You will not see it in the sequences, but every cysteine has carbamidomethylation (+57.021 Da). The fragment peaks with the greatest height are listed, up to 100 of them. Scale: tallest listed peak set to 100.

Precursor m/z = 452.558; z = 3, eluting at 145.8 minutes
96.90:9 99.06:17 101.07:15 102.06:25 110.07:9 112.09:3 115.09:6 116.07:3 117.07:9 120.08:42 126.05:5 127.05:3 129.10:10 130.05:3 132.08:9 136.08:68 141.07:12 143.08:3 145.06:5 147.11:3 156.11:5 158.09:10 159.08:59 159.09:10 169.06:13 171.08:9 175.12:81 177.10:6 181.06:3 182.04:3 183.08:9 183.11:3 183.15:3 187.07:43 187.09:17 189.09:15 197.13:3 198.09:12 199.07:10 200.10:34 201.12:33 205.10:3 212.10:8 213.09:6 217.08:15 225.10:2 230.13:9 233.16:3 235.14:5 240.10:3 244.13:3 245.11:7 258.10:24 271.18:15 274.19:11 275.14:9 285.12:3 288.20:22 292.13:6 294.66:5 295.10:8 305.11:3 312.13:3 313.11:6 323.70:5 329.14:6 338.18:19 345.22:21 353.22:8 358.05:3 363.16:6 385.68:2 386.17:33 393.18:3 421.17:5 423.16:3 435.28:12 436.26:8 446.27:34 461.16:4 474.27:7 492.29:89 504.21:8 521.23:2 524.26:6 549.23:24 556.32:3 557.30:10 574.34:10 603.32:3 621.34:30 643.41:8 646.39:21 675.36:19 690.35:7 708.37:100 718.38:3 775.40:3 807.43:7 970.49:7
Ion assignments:
imm(Q) 101.07
imm(E) 102.06
imm(R-NH3) 112.09
AA-CO internal 115.09
imm(F) 120.08
imm(Y) 136.08
AA internal 143.08
y_1-NH3 158.09
a_2 159.08
b_2-H2O 169.06
y_1 175.12
GF-CO internal 177.10
b_2 187.07
SE-CO internal 189.09
SE-H2O internal 199.07
AQ internal 200.10
GF internal 205.10
SE internal 217.08
b_3-H2O 240.10
b_3 258.10
y_2-NH3 271.18
y_2 288.20
QY internal 292.13
AQY internal 363.16
b_4 386.17
SEGF internal 421.17
y_3 435.28
y_4 492.29
a_5 521.23
b_5 549.23
y_5-H2O 603.32
y_5 621.34
y_6-H2O 690.35
y_6 708.37
y_7 807.43
y_8 970.49
Candidate: DAAQYVSEGFLR, almost certain
Formula: C60H90N16O20 | Calculated mass: 1354.6517 Da | Measured neutral mass: 1354.652 Da

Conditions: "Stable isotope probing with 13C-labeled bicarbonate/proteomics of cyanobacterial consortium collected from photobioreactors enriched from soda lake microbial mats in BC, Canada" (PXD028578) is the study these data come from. The biological source of the sample is Phormidium sp. OSCR. The sample: material: cell pellet; treatment: 13C-bicarbonate (2% 13C); setting: stirred photobioreactor, 16:8 h light:dark. Protease for the digest: trypsin. Fragment spectra were generated by HCD and measured on Q Exactive.